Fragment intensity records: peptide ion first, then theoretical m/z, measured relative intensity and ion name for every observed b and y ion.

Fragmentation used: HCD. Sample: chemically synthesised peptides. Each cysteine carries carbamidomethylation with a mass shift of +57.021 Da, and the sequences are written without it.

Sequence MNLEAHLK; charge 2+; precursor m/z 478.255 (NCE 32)
147.113 16 y1
246.091 100 b2
260.197 22 y2
299.171 1 y5(2+)
348.660 1 b6(2+)
355.713 7 y6(2+)
359.175 10 b3
397.256 34 y3
412.735 8 y7(2+)
468.293 57 y4
488.217 1 b4
559.254 1 b5
597.336 55 y5
696.313 3 b6
710.420 68 y6
809.397 1 b7
824.462 53 y7

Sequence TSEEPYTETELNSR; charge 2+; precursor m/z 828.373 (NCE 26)
175.119 1 y1
189.087 9 b2
262.151 3 y2
318.130 11 b3
376.194 5 y3
447.172 20 b4
489.278 6 y4
544.225 2 b5
556.765 1 y9(2+)
605.291 51 y10(2+)
618.321 5 y5
669.812 4 y11(2+)
707.288 2 b6
719.368 14 y6
734.334 1 y12(2+)
777.850 1 y13(2+)
808.336 2 b7
848.411 14 y7
937.379 1 b8
949.458 22 y8
1038.426 1 b9
1112.522 9 y9
1167.469 1 b10
1209.575 100 y10
1280.553 1 b11
1338.617 9 y11
1467.660 3 y12

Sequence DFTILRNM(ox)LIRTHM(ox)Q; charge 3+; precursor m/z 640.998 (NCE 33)
147.076 100 y1
263.103 17 b2
294.112 11 y2
364.150 8 b3
504.253 2 b8(2+)
617.337 3 b10(2+)
688.320 1 y5
695.387 2 b11(2+)
722.879 7 y11(2+)
745.911 2 b12(2+)
746.420 3 b6
779.421 7 y12(2+)
814.440 11 b13(2+)
829.945 15 y13(2+)
860.462 3 b7
887.958 3 b14(2+)

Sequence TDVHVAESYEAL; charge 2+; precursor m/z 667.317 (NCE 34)
132.102 100 y1
203.139 80 y2
217.082 11 b2
420.198 7 b8(2+)
453.209 89 b4
552.278 98 b5
566.251 5 b10(2+)
623.315 49 b6
752.357 46 b7
839.389 63 b8
1002.453 19 b9
1131.495 28 b10
1202.532 5 b11

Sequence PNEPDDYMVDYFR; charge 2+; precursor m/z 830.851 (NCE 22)
175.119 3 y1
212.103 25 b2
322.187 3 y2
341.146 74 b3
485.251 11 y3
553.225 6 b5
600.278 15 y4
660.782 15 y10(2+)
668.252 21 b6
699.346 7 y5
725.303 10 y11(2+)
782.325 3 y12(2+)
962.356 3 b8
993.450 25 y7
1061.424 3 b9
1108.477 8 y8
1176.451 8 b10
1320.557 100 y10
1449.599 19 y11
1563.642 3 y12

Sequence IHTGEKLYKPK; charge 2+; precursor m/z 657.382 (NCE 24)
147.113 6 y1
244.166 91 y2
251.150 99 b2
352.198 20 b3
372.261 14 y3
532.311 16 y9(2+)
535.324 7 y4
535.803 10 b9(2+)
538.262 8 b5
584.330 5 b10(2+)
600.840 72 y10(2+)
666.357 8 b6
776.503 8 y6
779.441 11 b7
905.545 5 y7
942.504 15 b8
962.567 20 y8
1063.615 100 y9
1070.599 57 b9